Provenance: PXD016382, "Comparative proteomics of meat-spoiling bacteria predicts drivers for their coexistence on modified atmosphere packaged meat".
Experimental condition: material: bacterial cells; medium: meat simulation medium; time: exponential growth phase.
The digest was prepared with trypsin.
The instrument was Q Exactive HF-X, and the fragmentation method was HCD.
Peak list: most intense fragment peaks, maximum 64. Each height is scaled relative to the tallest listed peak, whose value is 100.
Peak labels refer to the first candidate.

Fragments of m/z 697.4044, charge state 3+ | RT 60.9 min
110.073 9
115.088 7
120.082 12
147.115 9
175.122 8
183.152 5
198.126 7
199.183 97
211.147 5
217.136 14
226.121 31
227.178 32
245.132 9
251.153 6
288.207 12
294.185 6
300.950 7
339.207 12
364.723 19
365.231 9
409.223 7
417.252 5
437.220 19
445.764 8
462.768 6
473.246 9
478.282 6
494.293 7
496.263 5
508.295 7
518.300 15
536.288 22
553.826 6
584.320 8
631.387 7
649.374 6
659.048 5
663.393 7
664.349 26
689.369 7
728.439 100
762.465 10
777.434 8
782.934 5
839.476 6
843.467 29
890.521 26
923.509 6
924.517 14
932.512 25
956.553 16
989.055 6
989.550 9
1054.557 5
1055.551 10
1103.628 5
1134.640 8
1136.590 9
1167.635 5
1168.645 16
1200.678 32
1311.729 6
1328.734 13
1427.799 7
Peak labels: 728.439 (y6), 199.183 (a2), 1200.678 (y10), 227.178 (b2), 226.121 (QP internal), 843.467 (y7), 890.521 (b8), 932.512 (y16^2), 437.220 (ADLH internal), 364.723 (y6^2), 956.553 (y8), 518.300 (y4), 217.136 (PF-CO internal), 1328.734 (y11), 288.207 (y2), 120.082 (imm. F), 762.465 (b7), 245.132 (PF internal), 110.073 (imm. H), 989.550 (y17^2 isotope), 473.246 (PFID internal), 1134.640 (b10), 175.122 (y1), 445.764 (b8^2), 631.387 (y5), 1427.799 (y12), 494.293 (b9^2), 663.393 (b6), 198.126 (QP-CO internal), 839.476 (y14^2), 478.282 (LHVQ internal), 989.055 (y17^2), 923.509 (y16-H2O^2), 251.153 (LH internal), 417.252 (y3), 183.152 (PL-CO internal), 211.147 (PL internal), 1103.628 (y9), 782.934 (y13^2)
Candidate sequences:
  IIADLHVQPFIDPLTEIR (confidence 99%)
Mods: none | Chemical formula: C97H156N24O27 | Mass error: +16.3 ppm | Explained intensity: 74% | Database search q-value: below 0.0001 | Neutral mass: 2089.191 Da